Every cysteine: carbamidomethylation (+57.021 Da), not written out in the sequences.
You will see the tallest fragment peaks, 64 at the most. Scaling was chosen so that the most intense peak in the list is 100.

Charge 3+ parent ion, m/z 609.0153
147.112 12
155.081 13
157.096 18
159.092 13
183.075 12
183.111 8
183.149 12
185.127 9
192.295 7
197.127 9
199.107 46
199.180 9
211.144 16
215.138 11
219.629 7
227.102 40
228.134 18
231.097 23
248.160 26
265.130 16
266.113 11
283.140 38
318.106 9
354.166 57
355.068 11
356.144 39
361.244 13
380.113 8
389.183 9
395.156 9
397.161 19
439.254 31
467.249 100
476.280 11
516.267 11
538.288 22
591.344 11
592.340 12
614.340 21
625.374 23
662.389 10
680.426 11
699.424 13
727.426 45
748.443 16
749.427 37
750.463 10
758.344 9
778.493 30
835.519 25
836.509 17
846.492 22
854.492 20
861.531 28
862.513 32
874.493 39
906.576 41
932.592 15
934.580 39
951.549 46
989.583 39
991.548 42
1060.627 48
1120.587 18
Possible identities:
1) VRFPNLFPPLKPETVA	highly likely
Calculated mass: 1824.0298 Da | Bonds covered: 6 of 15 | Taxon: Homo sapiens | Observed mass: 1824.024 Da | Peptide ends: one end was not made by the enzyme | Residues the ladder does not order: V1-N5, P9-L10, P12-A16
Ions assigned:
- y5, 516.267
- y8 +PLK, 854.492
- y9 +P, 951.549
- y9^2+, 476.280
- b5, 614.340
- b6 +L, 727.426
- b7 +F, 874.493
- b10^2+ +PPL, 591.344
- a7, 846.492

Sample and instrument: Material from Homo sapiens was analysed. Experimental condition: material: retinal pigment epithelium, organelle-enriched fraction; clinical group: early AMD (Minnesota Grading System stage 2). Proteins were digested with trypsin. Spectra from Orbitrap Fusion Lumos.